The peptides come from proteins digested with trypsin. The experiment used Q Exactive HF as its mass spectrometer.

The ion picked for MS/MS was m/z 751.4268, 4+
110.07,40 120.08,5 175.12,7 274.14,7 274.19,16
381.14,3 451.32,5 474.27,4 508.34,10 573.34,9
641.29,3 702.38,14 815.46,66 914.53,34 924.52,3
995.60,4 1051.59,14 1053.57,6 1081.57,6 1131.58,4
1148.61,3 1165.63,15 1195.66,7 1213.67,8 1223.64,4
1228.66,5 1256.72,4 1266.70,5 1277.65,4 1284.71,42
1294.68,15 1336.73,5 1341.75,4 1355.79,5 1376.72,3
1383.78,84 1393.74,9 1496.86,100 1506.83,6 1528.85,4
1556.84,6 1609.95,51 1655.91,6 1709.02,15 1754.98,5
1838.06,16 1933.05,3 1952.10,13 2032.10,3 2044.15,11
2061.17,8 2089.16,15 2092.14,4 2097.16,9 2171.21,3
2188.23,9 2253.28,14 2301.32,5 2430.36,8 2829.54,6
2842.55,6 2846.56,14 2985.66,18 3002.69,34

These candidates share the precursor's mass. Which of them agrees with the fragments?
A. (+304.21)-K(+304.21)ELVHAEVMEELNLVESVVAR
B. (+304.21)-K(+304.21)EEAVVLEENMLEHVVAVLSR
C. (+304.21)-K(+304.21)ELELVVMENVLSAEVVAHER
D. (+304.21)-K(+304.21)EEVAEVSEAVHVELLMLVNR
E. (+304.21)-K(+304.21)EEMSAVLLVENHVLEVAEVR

Chosen: E ((+304.21)-K(+304.21)EEMSAVLLVENHVLEVAEVR). The matched b and y ions number 1 for A, 3 for B, 1 for C, 2 for D and 25 for E.

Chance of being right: 99%
Assignments:
110.07 → H immonium
175.12 → y1
274.19 → y2
474.27 → y4
573.34 → y5
702.38 → y6
815.46 → y7
914.53 → y8
995.60 → b3
1051.59 → y9
1148.61 → y10-NH3
1165.63 → y10
1195.66 → b5-H2O
1213.67 → b5
1256.72 → a6
1266.70 → b6-H2O
1277.65 → y11-NH3
1284.71 → b6
1294.68 → y11
1355.79 → a7
1376.72 → y12-NH3
1383.78 → b7
1393.74 → y12
1496.86 → b8
1506.83 → y13
1609.95 → b9
1709.02 → b10
1838.06 → b11
1952.10 → b12
2061.17 → a13
2089.16 → b13
2171.21 → b14-NH3
2188.23 → b14
2301.32 → b15
2430.36 → b16
3002.69 → prec